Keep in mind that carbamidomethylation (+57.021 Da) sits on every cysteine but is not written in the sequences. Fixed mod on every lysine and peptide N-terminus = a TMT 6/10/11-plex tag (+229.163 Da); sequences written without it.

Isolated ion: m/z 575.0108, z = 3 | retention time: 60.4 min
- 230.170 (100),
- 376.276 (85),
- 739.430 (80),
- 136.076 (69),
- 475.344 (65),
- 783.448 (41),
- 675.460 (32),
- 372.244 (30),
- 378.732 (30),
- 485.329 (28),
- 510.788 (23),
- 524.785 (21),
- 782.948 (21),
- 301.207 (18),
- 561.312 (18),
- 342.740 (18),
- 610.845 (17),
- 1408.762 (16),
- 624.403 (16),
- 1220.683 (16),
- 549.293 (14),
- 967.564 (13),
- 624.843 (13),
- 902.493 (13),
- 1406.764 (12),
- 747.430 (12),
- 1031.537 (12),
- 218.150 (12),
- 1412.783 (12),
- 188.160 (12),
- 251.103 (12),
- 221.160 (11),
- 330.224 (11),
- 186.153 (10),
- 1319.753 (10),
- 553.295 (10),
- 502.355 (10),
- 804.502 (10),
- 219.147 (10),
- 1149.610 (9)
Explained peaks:
ion	m/z
y1	376.276
y2	475.344
y4	675.460
y5	804.502
y6	967.564
b1	301.207
b2	372.244
b3	485.329
b5 2+	378.732
b7 2+	524.785
b8	1149.610
b9 2+	624.843
y8-H2O	1220.683
y8-H2O 2+	610.845
b4-NH3	624.403
b5-NH3	739.430
b6-NH3	902.493
b7-NH3	1031.537
immonium Y	136.076
intact tag	230.170
Proposed peptides:
- AALRDYETVVK, near certain
Modifications: only the fixed ones
Formula: C72[13C]8H133N17[15N]2O22
Monoisotopic mass: 1722.0082 Da
Precursor mass error: +1.4 ppm
Share of listed intensity explained: 70%
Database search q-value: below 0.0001
Protein match: Serine/threonine-protein phosphatase 5 (PPP5C, P53041)
Protein positions: 114-124
Organism: Homo sapiens
Neutral mass: 1722.011 Da
Residues the ladder does not order: R4-D5

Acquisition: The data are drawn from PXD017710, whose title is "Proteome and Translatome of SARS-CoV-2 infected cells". The sample under study is from Homo sapiens. The sample: run type: fraction series; material: cells; fraction: 4. The peptides come from proteins digested with trypsin. The instrument was Q Exactive HF, and the fragmentation method was HCD.